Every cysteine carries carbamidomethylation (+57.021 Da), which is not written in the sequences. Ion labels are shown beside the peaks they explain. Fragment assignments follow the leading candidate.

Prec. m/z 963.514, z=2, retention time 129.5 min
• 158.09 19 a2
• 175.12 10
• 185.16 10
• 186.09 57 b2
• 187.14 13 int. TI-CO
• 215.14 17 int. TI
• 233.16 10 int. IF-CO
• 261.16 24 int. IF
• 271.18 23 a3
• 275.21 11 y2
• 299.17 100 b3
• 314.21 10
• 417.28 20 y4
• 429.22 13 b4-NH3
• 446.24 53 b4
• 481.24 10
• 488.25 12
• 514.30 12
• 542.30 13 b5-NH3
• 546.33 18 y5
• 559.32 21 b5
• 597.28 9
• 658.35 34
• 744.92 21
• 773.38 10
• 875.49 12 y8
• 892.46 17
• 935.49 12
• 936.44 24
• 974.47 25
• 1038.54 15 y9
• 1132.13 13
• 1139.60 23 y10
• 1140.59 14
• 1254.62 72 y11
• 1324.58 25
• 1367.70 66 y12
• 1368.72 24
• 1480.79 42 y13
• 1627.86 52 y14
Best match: NAIFLIDTYDTIEAAKK (99%)
PTMs: none
Theoretical neutral mass: 1925.0146 Da
Backbone bonds with an ion: 11 of 16
Protein: Nicotinate phosphoribosyltransferase (aq_1056, O67155)
Observed mass: 1925.013 Da
Order not shown by the fragments: N1-A2, D10-I12

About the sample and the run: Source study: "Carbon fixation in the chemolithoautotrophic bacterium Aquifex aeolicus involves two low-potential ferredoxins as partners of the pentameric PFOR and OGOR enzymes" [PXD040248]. The material is from Aquifex aeolicus. Experimental condition: strain: VF5; material: cells; medium: SME mineral medium with H2/CO2 and thiosulfate; time: late exponential phase; extract: soluble fraction. Digest: trypsin. Fragmentation by HCD; spectra measured on Q Exactive.